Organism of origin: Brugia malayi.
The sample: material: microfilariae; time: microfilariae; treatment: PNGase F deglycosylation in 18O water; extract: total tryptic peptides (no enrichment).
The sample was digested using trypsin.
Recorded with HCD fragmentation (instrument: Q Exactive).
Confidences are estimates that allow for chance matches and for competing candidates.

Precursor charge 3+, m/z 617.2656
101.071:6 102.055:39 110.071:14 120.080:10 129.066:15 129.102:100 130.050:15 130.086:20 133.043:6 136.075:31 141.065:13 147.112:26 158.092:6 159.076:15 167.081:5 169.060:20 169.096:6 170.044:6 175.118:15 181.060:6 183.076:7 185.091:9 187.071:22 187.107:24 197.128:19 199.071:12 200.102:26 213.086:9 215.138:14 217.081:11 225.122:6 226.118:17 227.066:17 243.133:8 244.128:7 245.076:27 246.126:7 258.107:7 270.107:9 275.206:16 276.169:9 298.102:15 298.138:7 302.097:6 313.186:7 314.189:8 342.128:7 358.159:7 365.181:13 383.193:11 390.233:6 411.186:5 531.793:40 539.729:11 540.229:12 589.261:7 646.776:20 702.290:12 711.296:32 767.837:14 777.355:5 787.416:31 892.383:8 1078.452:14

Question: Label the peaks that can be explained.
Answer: [(129.10, "y(1)-H2O"), (102.06, "a(1)"), (711.30, "y(12) 2+"), (147.11, "y(1)"), (187.11, "y(3)-NH3 2+"), (187.07, "b(2)"), (130.09, "y(1)-NH3"), (646.78, "y(11) 2+"), (169.06, "b(2)-H2O"), (275.21, "y(2)"), (298.10, "b(3)-H2O"), (159.08, "a(2)"), (767.84, "y(13) 2+"), (1078.45, "y(9)"), (702.29, "y(12)-H2O 2+"), (540.23, "b(5)-H2O"), (539.73, "y(9) 2+"), (892.38, "y(7)"), (358.16, "internal IED"), (589.26, "y(10) 2+"), (302.10, "internal GED"), (390.23, "y(3)"), (777.36, "y(6)"), (411.19, "b(4)-H2O")]

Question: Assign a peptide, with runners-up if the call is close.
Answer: EGEIEDVGEDEEEDKK
How sure: 0.99

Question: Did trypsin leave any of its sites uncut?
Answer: Missed after K15; count 1.

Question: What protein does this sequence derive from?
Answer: Heat shock protein 90 (bma-hsp-90, A0A0H5S7Y7), residues 238 to 253; the same sequence is also encoded elsewhere (other genes: 1).

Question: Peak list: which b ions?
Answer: b2.